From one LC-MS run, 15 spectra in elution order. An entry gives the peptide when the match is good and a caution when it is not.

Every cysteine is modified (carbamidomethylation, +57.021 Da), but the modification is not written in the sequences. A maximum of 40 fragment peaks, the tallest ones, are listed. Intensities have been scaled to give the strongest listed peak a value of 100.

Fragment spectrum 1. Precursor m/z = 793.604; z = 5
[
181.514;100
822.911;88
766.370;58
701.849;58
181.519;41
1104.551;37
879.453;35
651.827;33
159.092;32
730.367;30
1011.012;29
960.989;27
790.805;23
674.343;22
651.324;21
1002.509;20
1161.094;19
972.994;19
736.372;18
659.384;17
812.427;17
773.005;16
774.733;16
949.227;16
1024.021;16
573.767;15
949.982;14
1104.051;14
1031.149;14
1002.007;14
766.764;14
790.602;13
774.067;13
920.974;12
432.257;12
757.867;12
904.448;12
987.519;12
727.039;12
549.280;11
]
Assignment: VADSTHHANAAALKQQYLTWLLETGQEEQAGAVKER
Est. probability: 90%
Next best: none in contention
Fragment matches: 159.09 immonium W; 432.26 y3+; 573.77 b12++; 651.32 y12++; 659.38 y6+; 674.34 b19+++; 701.85 y13++; 736.37 b20+++; 766.37 y14++; 774.07 b21+++; 822.91 y15++; 879.45 y16++; 987.52 y9+; 1002.01 b19-H2O++; 1002.51 b19-H2O++ isotope; 1011.01 b19++; 1104.05 b20++; 1161.09 y20++

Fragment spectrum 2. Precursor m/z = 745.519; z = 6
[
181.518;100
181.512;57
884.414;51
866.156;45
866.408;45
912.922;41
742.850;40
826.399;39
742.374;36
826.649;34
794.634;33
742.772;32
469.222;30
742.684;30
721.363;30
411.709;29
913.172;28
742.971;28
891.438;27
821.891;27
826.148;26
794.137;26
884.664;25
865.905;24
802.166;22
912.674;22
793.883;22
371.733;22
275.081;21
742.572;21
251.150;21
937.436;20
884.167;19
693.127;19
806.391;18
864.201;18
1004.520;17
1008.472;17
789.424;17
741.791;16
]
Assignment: LHLANGDTDACQAQCVTLLKHDPDNEEASIM(+15.99)LAELM(+15.99)FHK
Est. probability: 60%
Next best: none in contention
Fragment matches: 251.15 b2+; 411.71 b8++; 469.22 b9++; 721.36 b7+; 742.68 precursor-NH3^6; 742.85 precursor-NH3^6 isotope; 891.44 y7+; 937.44 b9+; 1004.52 y8+; 1008.47 b10+

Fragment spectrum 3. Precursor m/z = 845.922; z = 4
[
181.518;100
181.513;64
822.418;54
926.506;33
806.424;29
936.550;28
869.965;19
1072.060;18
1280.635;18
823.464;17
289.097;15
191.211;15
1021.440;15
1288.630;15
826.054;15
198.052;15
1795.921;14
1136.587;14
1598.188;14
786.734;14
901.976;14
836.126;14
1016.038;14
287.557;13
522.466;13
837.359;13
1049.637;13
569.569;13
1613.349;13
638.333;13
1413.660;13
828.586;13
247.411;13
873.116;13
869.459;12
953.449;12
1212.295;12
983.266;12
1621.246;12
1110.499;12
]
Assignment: KPAIDGQLIIMGAGDKELYEQCQPAFGVM(+15.99)GK
Est. probability: 60%
Next best: none in contention
Fragment matches: 822.42 y8+; 823.46 b8+; 869.46 b17++; 869.97 b17++ isotope; 936.55 b9+; 1049.64 b10+; 1072.06 b20++; 1110.50 y10+

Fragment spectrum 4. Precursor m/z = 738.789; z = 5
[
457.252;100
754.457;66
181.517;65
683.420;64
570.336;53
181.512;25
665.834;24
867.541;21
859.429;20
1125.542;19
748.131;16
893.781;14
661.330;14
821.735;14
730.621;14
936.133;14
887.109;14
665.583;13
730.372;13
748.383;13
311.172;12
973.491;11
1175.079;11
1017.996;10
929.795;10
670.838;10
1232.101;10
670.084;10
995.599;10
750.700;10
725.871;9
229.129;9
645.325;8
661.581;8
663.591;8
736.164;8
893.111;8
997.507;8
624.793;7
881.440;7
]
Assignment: IKEFEDSTGTGTTISKEIDTGGVNLTQLALLPNAR
Est. probability: 60%
Next best: none in contention
Fragment matches: 229.13 y4++; 457.25 y4+; 570.34 y5+; 624.79 b12-H2O++; 683.42 y6+; 754.46 y7+; 867.54 y8+; 995.60 y9+; 1018.00 b19-H2O++; 1125.54 b22-H2O++; 1175.08 b23-H2O++; 1232.10 b24-H2O++

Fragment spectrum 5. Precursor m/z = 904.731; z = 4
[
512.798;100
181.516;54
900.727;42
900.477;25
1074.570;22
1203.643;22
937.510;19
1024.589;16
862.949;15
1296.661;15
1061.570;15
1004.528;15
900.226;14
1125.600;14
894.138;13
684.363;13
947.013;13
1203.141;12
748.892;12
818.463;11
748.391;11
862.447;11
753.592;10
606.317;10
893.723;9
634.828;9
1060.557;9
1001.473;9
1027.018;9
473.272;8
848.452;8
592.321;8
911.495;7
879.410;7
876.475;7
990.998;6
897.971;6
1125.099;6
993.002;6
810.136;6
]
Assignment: (-17.03)-QTILNLRDHHGVQLDAADAIQAIDPAERVPVTR
Est. probability: 90%
Next best: none in contention
Fragment matches: 512.80 y9++; 606.32 b10++; 634.83 b11++; 684.36 b12++; 748.39 b13++; 748.89 b13++ isotope; 818.46 y15++; 862.45 b15++; 862.95 b15++ isotope; 897.97 b16++; 900.23 precursor-H2O++++; 900.48 precursor-NH3++++; 900.73 precursor-NH3++++ isotope; 911.50 y17++; 937.51 b8+; 947.01 y18++; 991.00 b18++; 1004.53 y19++; 1024.59 y9+; 1074.57 b9+; 1125.10 y21++; 1125.60 y21++ isotope; 1203.14 y23++; 1203.64 y23++ isotope; 1296.66 b24++

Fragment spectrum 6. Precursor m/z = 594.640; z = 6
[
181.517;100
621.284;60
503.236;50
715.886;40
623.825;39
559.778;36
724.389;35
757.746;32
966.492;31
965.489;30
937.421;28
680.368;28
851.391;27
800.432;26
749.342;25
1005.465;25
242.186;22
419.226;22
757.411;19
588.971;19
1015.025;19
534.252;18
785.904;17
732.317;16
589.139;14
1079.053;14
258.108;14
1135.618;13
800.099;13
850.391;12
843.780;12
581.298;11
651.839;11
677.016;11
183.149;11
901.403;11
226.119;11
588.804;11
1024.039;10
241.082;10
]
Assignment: IKPGAIEAHAEELAIVVHYEVQEVSTQSDGSQK
Est. probability: 90%
Next best: none in contention
Fragment matches: 226.12 internal-PGA; 242.19 b2+; 258.11 internal-QE; 419.23 y4+; 534.25 y5+; 621.28 y6+; 623.83 b12++; 680.37 b13++; 715.89 b14++; 724.39 b20+++; 732.32 y7-NH3+; 749.34 y7+; 757.41 b21+++; 757.75 b21+++ isotope; 800.10 b22+++; 800.43 b22+++ isotope; 850.39 y8+; 937.42 y9+; 1135.62 b21++

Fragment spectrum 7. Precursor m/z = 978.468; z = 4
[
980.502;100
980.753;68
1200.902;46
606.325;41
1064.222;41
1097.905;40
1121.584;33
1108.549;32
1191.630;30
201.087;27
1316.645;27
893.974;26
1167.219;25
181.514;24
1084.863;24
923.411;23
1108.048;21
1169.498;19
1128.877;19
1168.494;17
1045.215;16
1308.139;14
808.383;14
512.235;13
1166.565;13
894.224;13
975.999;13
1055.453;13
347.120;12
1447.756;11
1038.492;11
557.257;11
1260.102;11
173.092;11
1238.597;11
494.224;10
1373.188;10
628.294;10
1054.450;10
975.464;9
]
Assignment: EALTDMPPRAEEELDPVTLHNSALINMDSDPTGGFK
Est. probability: 60%
Next best: none in contention
Fragment matches: 173.09 a2+; 201.09 b2+; 512.24 b5-H2O+; 606.33 y6+; 808.38 y8+; 923.41 y9+; 1054.45 y10+; 1055.45 y10+ isotope; 1168.49 y11+; 1169.50 y11+ isotope

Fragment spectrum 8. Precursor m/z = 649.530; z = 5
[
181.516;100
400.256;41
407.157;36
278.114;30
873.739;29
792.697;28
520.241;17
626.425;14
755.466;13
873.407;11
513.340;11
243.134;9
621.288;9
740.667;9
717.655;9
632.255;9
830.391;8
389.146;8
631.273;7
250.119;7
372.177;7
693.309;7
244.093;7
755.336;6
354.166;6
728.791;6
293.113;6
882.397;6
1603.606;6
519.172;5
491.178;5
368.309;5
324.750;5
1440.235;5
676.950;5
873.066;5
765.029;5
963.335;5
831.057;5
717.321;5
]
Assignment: LPAMEAAMNAYFTEHRDEAAVGLELLPGVK
Est. probability: 60%
Next best: none in contention
Fragment matches: 400.26 y4+; 513.34 y5+; 626.43 y6+; 693.31 b18+++; 740.67 b20+++; 755.47 y7+; 792.70 b22+++; 830.39 b23+++; 873.41 b24+++; 873.74 b24+++ isotope

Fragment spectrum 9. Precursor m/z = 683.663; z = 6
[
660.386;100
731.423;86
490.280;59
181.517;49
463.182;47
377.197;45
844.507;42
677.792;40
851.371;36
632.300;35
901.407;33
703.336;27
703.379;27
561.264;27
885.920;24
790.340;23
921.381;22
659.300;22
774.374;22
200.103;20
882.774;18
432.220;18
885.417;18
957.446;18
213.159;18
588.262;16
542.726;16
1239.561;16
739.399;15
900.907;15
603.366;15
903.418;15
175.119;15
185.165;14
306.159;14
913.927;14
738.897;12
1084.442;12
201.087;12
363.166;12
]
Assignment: TEQTQAMMYAQAVPYSDPRPSETAAQDADVLAGILAMR
Est. probability: 90%
Next best: none in contention
Fragment matches: 175.12 y1+; 185.17 internal-VL-CO; 200.10 internal-QA; 213.16 internal-VL; 306.16 y2+; 363.17 internal-YAQ; 377.20 y3+; 463.18 internal-PYSD; 490.28 y4+; 588.26 b5+; 603.37 y5+; 659.30 b6+; 660.39 y6+; 731.42 y7+; 790.34 b7+; 844.51 y8+; 921.38 b8+; 1084.44 b9+

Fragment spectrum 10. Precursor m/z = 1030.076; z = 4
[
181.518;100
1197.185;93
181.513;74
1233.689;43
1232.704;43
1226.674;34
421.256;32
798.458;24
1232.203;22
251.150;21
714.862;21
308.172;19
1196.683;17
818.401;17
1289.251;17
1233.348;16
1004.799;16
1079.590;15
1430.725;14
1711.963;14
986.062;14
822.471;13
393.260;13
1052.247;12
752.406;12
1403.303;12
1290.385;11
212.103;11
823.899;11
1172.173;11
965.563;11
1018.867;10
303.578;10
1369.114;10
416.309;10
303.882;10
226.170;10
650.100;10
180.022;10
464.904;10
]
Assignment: LHGLPAYVLDYADLIAPNLVEKPFLKPVVITGPTTGER
Est. probability: 90%
Next best: none in contention
Fragment matches: 251.15 b2+; 308.17 b3+; 393.26 a4+; 421.26 b4+; 714.86 b13++; 752.41 b7+; 818.40 y8+; 1079.59 b10+; 1196.68 y22++; 1226.67 y12+; 1232.20 y23++; 1232.70 y23++ isotope; 1711.96 y16+

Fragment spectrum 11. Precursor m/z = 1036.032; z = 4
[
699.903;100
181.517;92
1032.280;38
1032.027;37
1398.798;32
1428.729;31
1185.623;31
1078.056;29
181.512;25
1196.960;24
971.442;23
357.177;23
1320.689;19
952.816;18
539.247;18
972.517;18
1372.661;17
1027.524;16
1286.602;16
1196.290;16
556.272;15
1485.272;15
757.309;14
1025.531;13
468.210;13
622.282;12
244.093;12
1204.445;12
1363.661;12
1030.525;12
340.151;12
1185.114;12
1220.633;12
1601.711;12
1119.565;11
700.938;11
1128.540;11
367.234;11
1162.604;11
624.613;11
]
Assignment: QDLQATLQQFITDNGVTLPDGTRDDPPLAKFEEQIVK
Est. probability: 60%
Next best: none in contention
Fragment matches: 244.09 b2+; 340.15 b3-NH3+; 357.18 b3+; 468.21 b4-NH3+; 539.25 b5-NH3+; 556.27 b5+; 699.90 y12++; 1078.06 y19++; 1185.11 y21++; 1185.62 y21++ isotope; 1398.80 y12+

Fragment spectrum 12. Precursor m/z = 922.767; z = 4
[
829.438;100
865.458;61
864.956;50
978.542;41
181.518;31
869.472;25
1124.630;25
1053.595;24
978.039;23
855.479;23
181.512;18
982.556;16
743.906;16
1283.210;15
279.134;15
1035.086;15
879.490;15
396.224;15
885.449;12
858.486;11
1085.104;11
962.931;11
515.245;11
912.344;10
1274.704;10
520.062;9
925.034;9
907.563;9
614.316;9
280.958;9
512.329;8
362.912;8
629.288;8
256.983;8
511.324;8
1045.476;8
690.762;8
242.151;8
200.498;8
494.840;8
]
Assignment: VGSEAAVAALLAAPGLQTLLLAGNPMVATTRPGAVASTK
Est. probability: 90%
Next best: none in contention
Fragment matches: 242.15 internal-LQ; 396.22 internal-PGLQ; 515.25 b6+; 614.32 b7+; 743.91 y15++; 829.44 y17++; 855.48 y26+++; 864.96 y18++; 865.46 y18++ isotope; 869.47 b10+; 978.04 y20++; 978.54 y20++ isotope; 982.56 b11+; 1053.60 b12+; 1085.10 y22++; 1124.63 b13+

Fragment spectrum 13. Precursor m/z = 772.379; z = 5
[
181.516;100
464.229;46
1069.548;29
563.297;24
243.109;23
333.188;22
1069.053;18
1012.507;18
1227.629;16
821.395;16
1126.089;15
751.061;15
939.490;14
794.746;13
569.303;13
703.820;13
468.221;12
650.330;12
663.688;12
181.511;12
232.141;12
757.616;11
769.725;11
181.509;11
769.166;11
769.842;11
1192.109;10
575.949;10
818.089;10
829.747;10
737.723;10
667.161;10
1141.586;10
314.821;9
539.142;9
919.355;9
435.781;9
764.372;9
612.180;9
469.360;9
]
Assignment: NQLAAALQEVATLNAERDDILMALEDGGGGGGGSVMTGR
Est. probability: 90%
Next best: none in contention
Fragment matches: 232.14 y2+; 243.11 b2+; 333.19 y3+; 464.23 y4+; 468.22 y11++; 563.30 y5+; 569.30 b6+; 650.33 y6+; 703.82 y16++; 764.37 y8+; 821.40 y9+; 939.49 b9+; 1012.51 b19++; 1069.05 b20++; 1069.55 b20++ isotope

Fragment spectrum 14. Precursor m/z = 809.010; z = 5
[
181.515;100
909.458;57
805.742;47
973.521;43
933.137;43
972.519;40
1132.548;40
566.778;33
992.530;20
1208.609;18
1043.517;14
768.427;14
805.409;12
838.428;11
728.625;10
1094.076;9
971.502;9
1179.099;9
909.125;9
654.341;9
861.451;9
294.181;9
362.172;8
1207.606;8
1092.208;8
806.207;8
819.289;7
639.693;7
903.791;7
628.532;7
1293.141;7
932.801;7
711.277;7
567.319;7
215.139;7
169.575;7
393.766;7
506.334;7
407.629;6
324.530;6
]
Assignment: LTLDELKAPLKSEFVMHMTDGGPVDALCGFFDVLFK
Est. probability: 90%
Next best: none in contention
Fragment matches: 215.14 b2+; 294.18 y2+; 362.17 internal-FDV; 506.33 y4+; 566.78 y9++; 768.43 y6+; 805.41 b22+++; 909.13 b25+++; 932.80 b26+++; 972.52 y8+; 973.52 y8+ isotope; 1132.55 y9+; 1179.10 b21++; 1207.61 b22++

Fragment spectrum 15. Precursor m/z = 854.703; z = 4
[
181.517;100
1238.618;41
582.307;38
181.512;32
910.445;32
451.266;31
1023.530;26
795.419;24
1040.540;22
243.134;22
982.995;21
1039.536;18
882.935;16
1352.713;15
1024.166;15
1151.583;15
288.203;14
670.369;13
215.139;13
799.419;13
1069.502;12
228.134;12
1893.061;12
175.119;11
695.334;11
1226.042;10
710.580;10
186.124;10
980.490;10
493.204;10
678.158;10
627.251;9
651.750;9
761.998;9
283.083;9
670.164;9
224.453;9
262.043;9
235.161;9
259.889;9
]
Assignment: IENLDTLVNLNVLSLGNNQLSQLDNVMYLR
Est. probability: 90%
Next best: none in contention
Fragment matches: 175.12 y1+; 215.14 a2+; 228.13 internal-NL; 243.13 b2+; 288.20 y2+; 451.27 y3+; 582.31 y4+; 795.42 y6+; 799.42 b7+; 882.94 y15++; 910.45 y7+; 983.00 y17++; 1023.53 y8+; 1039.54 y18++; 1151.58 y9+; 1238.62 y10+

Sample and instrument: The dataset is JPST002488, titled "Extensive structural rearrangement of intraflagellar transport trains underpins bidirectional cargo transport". The sample was prepared from Chlamydomonas reinhardtii. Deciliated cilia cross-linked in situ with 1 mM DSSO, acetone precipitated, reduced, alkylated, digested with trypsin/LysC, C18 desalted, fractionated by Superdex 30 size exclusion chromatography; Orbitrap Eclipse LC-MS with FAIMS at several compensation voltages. Digestion protease: trypsin. The measurements were made on Orbitrap Eclipse.